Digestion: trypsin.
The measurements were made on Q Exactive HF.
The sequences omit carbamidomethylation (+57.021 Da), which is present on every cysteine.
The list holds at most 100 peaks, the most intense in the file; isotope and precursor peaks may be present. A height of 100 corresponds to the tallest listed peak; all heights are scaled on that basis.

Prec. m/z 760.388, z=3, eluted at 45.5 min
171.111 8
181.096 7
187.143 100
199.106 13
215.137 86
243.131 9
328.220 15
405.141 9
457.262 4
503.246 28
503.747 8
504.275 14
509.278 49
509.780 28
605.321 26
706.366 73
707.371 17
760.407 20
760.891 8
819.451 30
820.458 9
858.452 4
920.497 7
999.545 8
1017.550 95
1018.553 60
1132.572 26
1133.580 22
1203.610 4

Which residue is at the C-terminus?
Lysine, written K.

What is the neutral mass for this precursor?
It comes to 2278.142 Da, via (m/z − 1.00728) × 3.

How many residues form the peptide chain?
22 residues in total.

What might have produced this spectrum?
TLLETTAQM(ox)AADPTLTTSAQAK, probability 99%

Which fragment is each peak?
171.11 [internal-PT-CO], 181.10 [internal-PT-H2O], 187.14 [a2], 199.11 [internal-PT], 215.14 [b2], 243.13 [internal-LE], 328.22 [b3], 405.14 [internal-M(ox)AAD], 457.26 [b4], 504.28 [y5], 509.28 [y10^2], 509.78 [y10^2+i], 605.32 [y6], 706.37 [y7], 707.37 [y7+i], 819.45 [y8], 820.46 [y8+i], 858.45 [b8], 920.50 [y9], 999.55 [y10-H2O], 1017.55 [y10], 1018.55 [y10+i], 1132.57 [y11], 1133.58 [y11+i], 1203.61 [y12]